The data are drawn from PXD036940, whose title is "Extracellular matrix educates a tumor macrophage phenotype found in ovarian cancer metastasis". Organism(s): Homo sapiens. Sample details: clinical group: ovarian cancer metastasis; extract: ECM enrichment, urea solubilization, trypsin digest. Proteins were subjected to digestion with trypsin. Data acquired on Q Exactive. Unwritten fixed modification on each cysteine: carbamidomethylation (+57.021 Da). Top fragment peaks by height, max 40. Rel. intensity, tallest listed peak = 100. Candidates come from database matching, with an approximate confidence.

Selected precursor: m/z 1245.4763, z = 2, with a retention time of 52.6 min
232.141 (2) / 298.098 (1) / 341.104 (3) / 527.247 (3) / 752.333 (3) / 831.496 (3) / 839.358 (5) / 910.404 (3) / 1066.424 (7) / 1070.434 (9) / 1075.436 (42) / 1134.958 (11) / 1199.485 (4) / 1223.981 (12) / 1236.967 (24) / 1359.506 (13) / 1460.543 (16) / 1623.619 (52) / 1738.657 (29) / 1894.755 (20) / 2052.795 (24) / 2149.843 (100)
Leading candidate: (carb)-CHPGTGVDYTCECASGYQGDGR - 90%
Modifications: carbamylation on the N-terminus; Formula: C98H144N32O39S3; Monoisotopic mass: 2488.9431 Da; Error: -2.0 ppm; Intensity explained: 88%; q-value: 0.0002; Species: Homo sapiens; Measured neutral mass: 2488.938 Da; Order not shown by the fragments: C1-H2, G4-T5, G6-D8, G16-D20, G21-R22
Peak annotations:
232.141	y2
752.333	y7
839.358	y8
910.404	y9
1070.434	y10
1199.485	y11
1359.506	y12
1460.543	y13
1623.619	y14
1894.755	y17
2052.795	y19
2149.843	y20
1075.436	y20^2
341.104	b2
1066.424	y20-H2O^2
1134.958	y21-H2O^2
1236.967	prec-NH3^2
527.247	int. PGTGVD